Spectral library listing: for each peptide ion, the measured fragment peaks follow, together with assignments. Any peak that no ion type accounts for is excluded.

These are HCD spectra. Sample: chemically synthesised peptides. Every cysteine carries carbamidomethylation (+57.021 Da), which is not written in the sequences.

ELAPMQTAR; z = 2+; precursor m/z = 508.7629
102.055	7	a1
112.087	4	immonium R-NH3
141.102	5	int. AP-CO
157.133	9	int. LA-CO
158.092	6	y1-NH3
169.097	5	int. AP
175.119	36	y1
185.128	5	int. LA
201.105	20	int. PM-CO
215.139	76	a2
225.123	12	b2-H2O
229.100	10	int. PM
243.134	29	b2
246.156	5	y2
343.669	4	y6-NH3²⁺
347.204	14	y3
352.181	35	y6²⁺
357.158	9	int. PMQ
457.251	5	y4-H2O
458.239	7	y4-NH3
475.262	39	y4
589.280	5	y5-NH3
606.303	47	y5
686.324	7	y6-NH3
703.355	100	y6
757.365	3	y7-NH3
774.393	33	y7
Confidence in the match: firm, 99%

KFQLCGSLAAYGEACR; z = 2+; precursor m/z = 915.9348
101.071	23	immonium Q
102.055	15	immonium E
112.087	15	immonium R-NH3
120.081	100	immonium F
133.043	20	immonium C(cam)
136.076	48	immonium Y
158.094	13	y1-NH3
175.119	46	y1
259.142	20	b2-NH3
276.171	57	b2
306.147	16	int. AAY
329.184	20	int. GSLA
335.147	18	y2
386.219	21	b3-H2O
404.227	20	b3
592.254	24	y5
755.319	17	y6
826.356	33	y7
897.403	40	y8
1010.461	15	y9
1154.517	69	y11
1314.558	78	y12
1427.643	36	y13
1555.702	19	y14
1702.768	18	y15
Confidence in the match: firm, 99%

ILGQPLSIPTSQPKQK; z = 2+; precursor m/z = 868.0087
101.071	5	immonium Q
129.102	5	y1-H2O
183.149	5	int. PL-CO
186.087	8	int. GQ
199.180	24	a2
211.143	6	int. PL
226.155	5	int. PK
227.175	39	b2
257.162	2	y2-H2O
258.145	3	y2-NH3
275.170	3	y2
280.166	5	int. PLS-H2O
284.196	8	b3
298.174	8	int. PLS
299.171	15	int. LGQ
354.214	3	int. QPK
384.263	7	a4
396.227	3	int. LGQP
411.258	5	int. PLSI
412.255	21	b4
414.198	4	int. PTSQ
457.256	3	y8²⁺
500.319	31	y4
509.306	4	b5
611.353	3	y5-NH3
622.392	3	b6
639.350	3	int. PTSQPK
653.882	2	y12-NH3²⁺
662.384	30	y12²⁺
691.409	4	b7-H2O
709.429	5	b7
715.407	6	y6
717.409	4	y13-H2O²⁺
717.907	6	y13-NH3²⁺
754.921	6	y14²⁺
755.427	7	y14²⁺+i
811.468	3	y15²⁺
816.459	3	y7
822.518	6	b8
895.502	3	y8-H2O
896.490	4	y8-NH3
913.509	100	y8
1026.597	13	y9
1113.629	21	y10
1226.709	6	y11
1305.744	2	y12-H2O
1306.749	5	y12-NH3
1323.762	76	y12
1491.796	1	y14-NH3
1508.828	4	y14
1509.832	5	y14+i
Confidence in the match: firm, 99%

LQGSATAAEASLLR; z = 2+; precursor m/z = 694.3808
175.119	4	y1
186.088	2	int. QG
214.155	3	a2
225.123	14	b2-NH3
242.150	44	b2
288.202	2	y2
299.170	9	b3
344.156	2	int. QGSA
358.209	1	a4
368.192	3	b4-H2O
369.180	1	b4-NH3
386.204	4	b4
401.286	2	y3
429.244	2	a5
439.229	4	b5-H2O
457.241	4	b5
488.320	6	y4
540.279	3	b6-H2O
558.286	2	b6
559.357	10	y5
564.804	3	y12-H2O²⁺
611.315	3	b7-H2O
628.833	12	y13-H2O²⁺
637.839	8	y13²⁺
682.347	1	b8-H2O
685.376	10	parent-H2O²⁺
685.871	16	parent-NH3²⁺
688.399	14	y6
759.436	28	y7
830.473	27	y8
931.521	37	y9
1002.558	19	y10
1089.589	11	y11
1128.601	6	y12-H2O
1146.611	100	y12
1257.651	3	y13-NH3
Confidence in the match: firm, 99%